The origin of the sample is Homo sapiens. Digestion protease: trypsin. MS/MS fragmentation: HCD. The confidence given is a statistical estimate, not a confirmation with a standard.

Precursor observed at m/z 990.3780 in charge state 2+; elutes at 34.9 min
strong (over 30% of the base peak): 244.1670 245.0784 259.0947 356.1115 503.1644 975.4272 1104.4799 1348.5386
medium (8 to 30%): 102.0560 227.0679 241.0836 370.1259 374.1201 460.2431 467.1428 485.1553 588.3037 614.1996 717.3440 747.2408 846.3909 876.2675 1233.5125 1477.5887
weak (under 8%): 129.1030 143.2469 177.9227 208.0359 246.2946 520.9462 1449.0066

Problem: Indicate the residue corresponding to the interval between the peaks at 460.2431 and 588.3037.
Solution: Here the gap is 128.0606, a match for glutamine (Q) with its residue mass of 128.0586.

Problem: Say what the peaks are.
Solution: 244.1670 y2 +PK, 460.2431 y4 +TD, 588.3037 y5 +Q, 717.3440 y6 +E, 846.3909 y7 +E, 975.4272 y8 +E, 1104.4799 y9 +E, 1233.5125 y10 +E, 1348.5386 y11 +D, 1477.5887 y12 +E, 245.0784 b2 +ED, 374.1201 b3 +E, 503.1644 b4 +E, 747.2408 b6 +ED, 876.2675 b7 +E, 129.1030 y1-H2O, 227.0679 b2-H2O, 356.1115 b3-H2O, 485.1553 b4-H2O, 614.1996 b5-H2O, 102.0560 a1, 241.0836 internal EE-H2O, 259.0947 internal EE

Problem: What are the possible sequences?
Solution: EDEEEDEEEEEQTDPK
Assignment confidence: secure
Other possibilities: -

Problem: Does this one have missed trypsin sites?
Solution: There are none.

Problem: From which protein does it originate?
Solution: 1-phosphatidylinositol 4,5-bisphosphate phosphodiesterase beta-3 (PLCB3, Q01970), residues 556 to 571.